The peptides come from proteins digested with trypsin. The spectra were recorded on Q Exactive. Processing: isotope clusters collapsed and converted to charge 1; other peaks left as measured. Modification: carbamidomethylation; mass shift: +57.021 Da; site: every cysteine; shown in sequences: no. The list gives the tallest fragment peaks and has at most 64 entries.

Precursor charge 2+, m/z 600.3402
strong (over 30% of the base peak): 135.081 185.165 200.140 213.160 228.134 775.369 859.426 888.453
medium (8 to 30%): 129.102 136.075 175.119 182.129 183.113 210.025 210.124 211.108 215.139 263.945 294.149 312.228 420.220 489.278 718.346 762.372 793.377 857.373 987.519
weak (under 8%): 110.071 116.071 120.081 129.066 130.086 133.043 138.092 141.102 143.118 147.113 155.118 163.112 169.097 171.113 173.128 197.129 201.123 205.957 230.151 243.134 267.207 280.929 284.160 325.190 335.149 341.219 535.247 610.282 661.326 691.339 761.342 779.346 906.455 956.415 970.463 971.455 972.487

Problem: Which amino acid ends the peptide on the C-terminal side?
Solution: R, arginine.

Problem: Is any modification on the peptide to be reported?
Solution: None.

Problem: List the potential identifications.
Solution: VLVIGGGDGGTVR
Match confidence: confident, 99%

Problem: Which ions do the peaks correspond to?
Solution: 143.118 (int IG-CO); 171.113 (int IG); 173.128 (int TV-CO); 175.119 (y1); 183.113 (int TV-H2O); 185.165 (a2); 201.123 (int TV); 213.160 (b2); 228.134 (int IGG); 312.228 (b3); 489.278 (y5); 661.326 (y7); 718.346 (y8); 775.369 (y9); 888.453 (y10); 987.519 (y11)

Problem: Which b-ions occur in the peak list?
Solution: b2 and b3.

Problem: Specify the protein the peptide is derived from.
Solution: Polyamine aminopropyltransferase (speE, Q31QK9), residues 82 to 94.

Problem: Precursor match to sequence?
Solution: The theoretical m/z is 600.3408, which gives an error of -0.9 ppm.